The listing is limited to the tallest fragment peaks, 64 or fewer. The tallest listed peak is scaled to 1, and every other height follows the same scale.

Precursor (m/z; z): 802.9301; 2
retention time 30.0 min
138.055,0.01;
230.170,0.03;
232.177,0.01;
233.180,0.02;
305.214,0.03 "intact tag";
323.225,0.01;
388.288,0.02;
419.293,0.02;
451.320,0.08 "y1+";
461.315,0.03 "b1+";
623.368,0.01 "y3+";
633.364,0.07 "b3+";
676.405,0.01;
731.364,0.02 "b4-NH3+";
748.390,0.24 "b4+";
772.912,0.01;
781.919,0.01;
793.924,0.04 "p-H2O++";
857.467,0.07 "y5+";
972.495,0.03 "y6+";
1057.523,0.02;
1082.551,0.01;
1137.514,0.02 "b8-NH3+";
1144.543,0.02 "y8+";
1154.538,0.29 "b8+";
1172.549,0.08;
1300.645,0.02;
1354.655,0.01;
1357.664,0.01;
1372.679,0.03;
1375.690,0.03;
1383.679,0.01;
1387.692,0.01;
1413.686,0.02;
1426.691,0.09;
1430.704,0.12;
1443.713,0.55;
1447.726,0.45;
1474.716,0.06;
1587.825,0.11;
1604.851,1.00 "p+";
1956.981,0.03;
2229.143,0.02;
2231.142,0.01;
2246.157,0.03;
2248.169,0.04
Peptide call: [+304.2071]-RGDDSFGDK[+304.2071]
Posterior probability: 0.99
Elemental formula: C56[13C]14H111N15[15N]4O23 | Theoretical neutral mass: 1603.8451 Da | Error: +0.3 ppm | Intensity explained: 50% | Order taken from the database: G2-D3, S5-F6, G7-D8

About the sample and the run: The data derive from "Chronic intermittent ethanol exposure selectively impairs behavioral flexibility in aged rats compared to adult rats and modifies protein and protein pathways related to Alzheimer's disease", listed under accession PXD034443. The sample under study is from Rattus norvegicus. The digestion used trypsin. The mass spectrometer was Q Exactive HF.